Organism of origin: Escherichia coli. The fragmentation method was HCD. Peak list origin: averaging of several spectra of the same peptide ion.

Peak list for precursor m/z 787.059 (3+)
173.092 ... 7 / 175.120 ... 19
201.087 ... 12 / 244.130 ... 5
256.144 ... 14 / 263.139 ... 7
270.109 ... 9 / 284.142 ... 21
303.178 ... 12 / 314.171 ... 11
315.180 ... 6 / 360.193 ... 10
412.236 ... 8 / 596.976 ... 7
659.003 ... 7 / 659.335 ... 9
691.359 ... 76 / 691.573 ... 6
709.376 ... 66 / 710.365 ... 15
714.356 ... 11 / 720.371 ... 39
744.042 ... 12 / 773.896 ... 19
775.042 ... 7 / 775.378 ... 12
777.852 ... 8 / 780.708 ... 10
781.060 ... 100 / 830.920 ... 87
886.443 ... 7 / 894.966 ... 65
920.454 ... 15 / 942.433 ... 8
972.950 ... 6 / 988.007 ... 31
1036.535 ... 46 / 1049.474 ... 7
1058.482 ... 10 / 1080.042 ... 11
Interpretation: EASPWKNEPLMRPVNSNYAR
Probability: 0.90
Chemical formula: C103H159N31O31S
Intensity explained: 81%
Bond coverage: 10 of 19
Order not fixed by the main ion series: P9-R12, P13-A19
Matched peaks: 173.092 is a(2); 175.120 is y(1); 201.087 is b(2); 256.144 is PW-CO internal; 270.109 is b(3)-H2O; 284.142 is PW internal; 315.180 is WK internal; 412.236 is PWK internal; 691.359 is y(17)^3; 709.376 is y(12)^2; 720.371 is y(18)^3; 744.042 is y(19)^3; 773.896 is y(13)^2; 781.060 is precursor-H2O^3; 830.920 is y(14)^2; 886.443 is y(15)-NH3^2; 894.966 is y(15)^2; 920.454 is y(8); 942.433 is b(8); 988.007 is y(16)^2; 1036.535 is y(17)^2; 1080.042 is y(18)^2